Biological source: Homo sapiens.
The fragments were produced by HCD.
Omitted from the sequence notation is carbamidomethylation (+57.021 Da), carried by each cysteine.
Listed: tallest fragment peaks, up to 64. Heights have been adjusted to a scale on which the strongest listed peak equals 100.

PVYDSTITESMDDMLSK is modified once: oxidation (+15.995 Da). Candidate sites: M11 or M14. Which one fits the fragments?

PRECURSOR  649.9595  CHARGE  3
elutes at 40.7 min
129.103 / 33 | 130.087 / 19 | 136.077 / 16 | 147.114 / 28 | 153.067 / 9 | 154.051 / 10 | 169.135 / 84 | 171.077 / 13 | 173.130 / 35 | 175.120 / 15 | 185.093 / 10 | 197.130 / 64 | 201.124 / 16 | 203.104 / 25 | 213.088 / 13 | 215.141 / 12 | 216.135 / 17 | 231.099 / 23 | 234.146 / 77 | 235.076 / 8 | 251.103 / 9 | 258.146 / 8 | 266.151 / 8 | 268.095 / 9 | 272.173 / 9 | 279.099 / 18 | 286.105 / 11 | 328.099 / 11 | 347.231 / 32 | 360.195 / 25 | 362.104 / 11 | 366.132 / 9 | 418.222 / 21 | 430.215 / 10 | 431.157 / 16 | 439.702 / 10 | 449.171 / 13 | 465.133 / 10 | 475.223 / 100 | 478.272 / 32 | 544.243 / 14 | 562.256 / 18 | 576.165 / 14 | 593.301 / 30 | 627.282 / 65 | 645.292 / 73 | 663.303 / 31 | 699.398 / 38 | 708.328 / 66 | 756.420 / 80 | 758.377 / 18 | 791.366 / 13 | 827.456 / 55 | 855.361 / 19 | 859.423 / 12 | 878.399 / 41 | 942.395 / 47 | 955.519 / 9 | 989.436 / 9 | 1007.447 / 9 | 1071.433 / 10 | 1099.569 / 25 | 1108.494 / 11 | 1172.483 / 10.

On the basis of y(4) at 478.272, y(5) at 593.301 and y(6) at 708.328, the site that fits is M11, not M14. M11 bears the modification, and the peptide is PVYDSTITESM(+15.99)DDMLSK.

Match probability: 99%
Peaks accounted for: 475.223 [b(4)], 169.135 [a(2)], 234.146 [y(2)], 645.292 [b(6)-18], 708.328 [y(6)], 197.130 [b(2)], 942.395 [y(8)], 878.399 [y(8)-64], 173.130 [int. LS-28], 129.103 [y(1)-18], 347.231 [y(3)], 478.272 [y(4)], 663.303 [b(6)], 593.301 [y(5)], 147.114 [y(1)], 203.104 [int. TE-28], 360.195 [b(3)], 231.099 [int. TE], 855.361 [y(7)], 130.087 [y(1)-17], 562.256 [b(5)], 279.099 [int. YD], 758.377 [b(7)-18], 216.135 [y(2)-18], 201.124 [int. LS], 136.077 [immonium Y], 544.243 [b(5)-18], 791.366 [y(7)-64], 213.088 [int. TE-18], 215.141 [int. TI], 859.423 [b(8)-18], 1108.494 [y(10)-64], 362.104 [int. DDM], 1071.433 [y(9)], 1172.483 [y(10)], 465.133 [int. SM(+15.99)DD], 251.103 [int. YD-28], 366.132 [int. YDS], 1007.447 [y(9)-64], 235.076 [int. SM(+15.99)]